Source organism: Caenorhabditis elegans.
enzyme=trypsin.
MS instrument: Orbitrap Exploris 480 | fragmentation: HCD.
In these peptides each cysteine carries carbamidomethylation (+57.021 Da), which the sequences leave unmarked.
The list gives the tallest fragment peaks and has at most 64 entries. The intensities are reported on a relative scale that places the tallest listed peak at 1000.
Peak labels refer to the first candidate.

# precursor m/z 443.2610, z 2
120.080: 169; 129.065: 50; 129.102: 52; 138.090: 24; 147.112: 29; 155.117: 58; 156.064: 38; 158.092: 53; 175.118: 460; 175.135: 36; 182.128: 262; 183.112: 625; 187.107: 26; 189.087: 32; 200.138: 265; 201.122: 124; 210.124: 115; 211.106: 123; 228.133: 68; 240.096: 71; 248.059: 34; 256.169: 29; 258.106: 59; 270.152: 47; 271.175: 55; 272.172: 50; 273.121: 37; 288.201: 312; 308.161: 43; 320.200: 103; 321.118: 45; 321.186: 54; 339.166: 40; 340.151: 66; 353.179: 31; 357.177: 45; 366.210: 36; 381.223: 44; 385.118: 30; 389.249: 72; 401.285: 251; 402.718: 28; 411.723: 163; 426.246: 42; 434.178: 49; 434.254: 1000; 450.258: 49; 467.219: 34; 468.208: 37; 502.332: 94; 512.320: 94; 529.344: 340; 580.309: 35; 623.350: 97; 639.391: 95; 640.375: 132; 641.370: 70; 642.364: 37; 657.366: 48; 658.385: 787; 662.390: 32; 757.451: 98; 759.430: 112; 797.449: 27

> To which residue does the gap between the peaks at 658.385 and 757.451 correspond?
Difference 99.066, in line with valine (V) (residue mass 99.068).

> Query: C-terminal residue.
Arginine (R).

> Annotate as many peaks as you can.
m/z 158.092: y1-NH3+
m/z 175.118: y1+
m/z 200.138: a2+
m/z 210.124: b2-H2O+
m/z 211.106: b2-NH3+
m/z 228.133: b2+
m/z 240.096: EQ-H2O internal
m/z 258.106: EQ internal
m/z 271.175: y2-NH3+
m/z 288.201: y2+
m/z 321.186: y5-NH3++
m/z 339.166: b3-H2O+
m/z 340.151: b3-NH3+
m/z 357.177: b3+
m/z 401.285: y3+
m/z 434.254: p-H2O++
m/z 467.219: b4-H2O+
m/z 468.208: b4-NH3+
m/z 512.320: y4-NH3+
m/z 529.344: y4+
m/z 580.309: b5-H2O+
m/z 640.375: y5-H2O+
m/z 658.385: y5+
m/z 757.451: y6+

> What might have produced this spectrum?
{"QVEQILR": 0.99}

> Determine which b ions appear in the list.
b2 and b3.

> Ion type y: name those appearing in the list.
y1, y2, y3, y4, y5 and y6.

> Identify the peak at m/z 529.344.
Assignment for m/z 529.344: y4+, i.e. the last 4 residues (QILR), charge 1+.